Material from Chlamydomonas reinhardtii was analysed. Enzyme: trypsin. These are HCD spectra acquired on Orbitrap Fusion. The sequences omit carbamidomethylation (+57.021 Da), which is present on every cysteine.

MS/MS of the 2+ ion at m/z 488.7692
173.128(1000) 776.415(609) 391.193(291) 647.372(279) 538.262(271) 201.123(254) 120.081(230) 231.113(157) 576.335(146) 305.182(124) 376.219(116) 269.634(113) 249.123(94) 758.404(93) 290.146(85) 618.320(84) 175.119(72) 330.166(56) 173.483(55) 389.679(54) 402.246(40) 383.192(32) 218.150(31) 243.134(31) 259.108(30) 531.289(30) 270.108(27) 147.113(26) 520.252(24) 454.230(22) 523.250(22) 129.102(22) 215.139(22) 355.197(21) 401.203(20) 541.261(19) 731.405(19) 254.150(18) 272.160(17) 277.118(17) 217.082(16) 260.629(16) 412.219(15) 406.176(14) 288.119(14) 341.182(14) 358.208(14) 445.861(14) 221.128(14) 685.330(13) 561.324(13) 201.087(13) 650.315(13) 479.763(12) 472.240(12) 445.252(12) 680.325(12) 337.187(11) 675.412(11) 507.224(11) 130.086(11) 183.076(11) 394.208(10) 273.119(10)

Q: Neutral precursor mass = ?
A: 975.524 Da. Working: subtract the proton mass 1.00728 from the m/z, then multiply by 2.

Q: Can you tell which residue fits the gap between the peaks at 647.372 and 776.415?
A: The separation is 129.043, consistent with glutamate (E) at residue mass 129.043.

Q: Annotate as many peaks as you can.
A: y1 = 147.113, y2 = 218.150, y3 = 305.182, y4 = 376.219, y6 = 576.335, y7 = 647.372, y8 = 776.415, y9++ = 445.252, b2 = 201.123, b3 = 330.166, b4 = 401.203, y1-H2O = 129.102, y1-NH3 = 130.086, y4-H2O = 358.208, y8-H2O = 758.404, b4-H2O = 383.192, a2 = 173.128, p-H2O++ = 479.763, internal-EA-H2O = 183.076, internal-EA = 201.087, internal-LE-CO = 215.139, internal-LE = 243.134, internal-ASL-H2O = 254.150, internal-EAS-H2O = 270.108, internal-ASL = 272.160, internal-EAS = 288.119

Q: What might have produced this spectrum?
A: SLEASLASAK
Match confidence: confident
Not ruled out: none close

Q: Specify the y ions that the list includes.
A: y1, y2, y3, y4, y6, y7, y8 and y9.

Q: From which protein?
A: GrpE protein homolog (CGE1, Q945T1), residues 105 to 114.

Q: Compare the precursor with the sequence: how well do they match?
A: The calculated value is m/z 488.7691, and the resulting error is +0.2 ppm.

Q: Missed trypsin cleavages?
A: There are none.